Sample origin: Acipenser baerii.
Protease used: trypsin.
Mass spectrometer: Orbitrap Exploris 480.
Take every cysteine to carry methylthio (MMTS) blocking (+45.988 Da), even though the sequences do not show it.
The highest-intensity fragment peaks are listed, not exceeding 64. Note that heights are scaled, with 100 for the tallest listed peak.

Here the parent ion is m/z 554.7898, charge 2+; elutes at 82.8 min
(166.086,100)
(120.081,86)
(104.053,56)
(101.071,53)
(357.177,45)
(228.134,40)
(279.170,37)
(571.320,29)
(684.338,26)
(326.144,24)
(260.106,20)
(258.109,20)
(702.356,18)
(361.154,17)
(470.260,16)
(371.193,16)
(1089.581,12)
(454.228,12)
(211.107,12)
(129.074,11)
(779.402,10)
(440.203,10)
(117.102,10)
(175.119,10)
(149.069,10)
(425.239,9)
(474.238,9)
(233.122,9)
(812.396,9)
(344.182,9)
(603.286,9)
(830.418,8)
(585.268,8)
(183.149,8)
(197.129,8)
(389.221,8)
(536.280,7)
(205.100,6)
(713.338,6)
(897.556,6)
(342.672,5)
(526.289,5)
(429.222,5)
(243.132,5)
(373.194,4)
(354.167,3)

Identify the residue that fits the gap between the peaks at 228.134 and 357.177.
The interval measures 129.043 and matches glutamate (E), residue mass 129.043.

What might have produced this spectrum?
VQELTMQLF 0.99

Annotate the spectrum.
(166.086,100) [y1]
(120.081,86) [imm(F)]
(104.053,56) [imm(M)]
(101.071,53) [imm(Q)]
(357.177,45) [b3]
(228.134,40) [b2]
(279.170,37) [y2]
(571.320,29) [unknown]
(684.338,26) [b6-H2O]
(326.144,24) [unknown]
(260.106,20) [internal-MQ]
(258.109,20) [internal-QE]
(702.356,18) [b6]
(361.154,17) [internal-TMQ]
(470.260,16) [b4]
(371.193,16) [internal-QEL]
(1089.581,12) [unknown]
(454.228,12) [unknown]
(211.107,12) [b2-NH3]
(129.074,11) [unknown]
(779.402,10) [unknown]
(440.203,10) [unknown]
(117.102,10) [unknown]
(175.119,10) [unknown]
(149.069,10) [unknown]
(425.239,9) [unknown]
(474.238,9) [internal-LTMQ]
(233.122,9) [unknown]
(812.396,9) [b7-H2O]
(344.182,9) [internal-ELT]
(603.286,9) [unknown]
(830.418,8) [unknown]
(585.268,8) [unknown]
(183.149,8) [unknown]
(197.129,8) [unknown]
(389.221,8) [y3-H2O]
(536.280,7) [unknown]
(205.100,6) [unknown]
(713.338,6) [unknown]
(897.556,6) [unknown]
(342.672,5) [unknown]
(526.289,5) [unknown]
(429.222,5) [unknown]
(243.132,5) [internal-EL]
(373.194,4) [unknown]
(354.167,3) [unknown]

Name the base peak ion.
Peak at m/z 166.086, assigned y1: the last residue (F), charge 1+.

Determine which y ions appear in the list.
y1 and y2.

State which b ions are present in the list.
b2, b3, b4 and b6.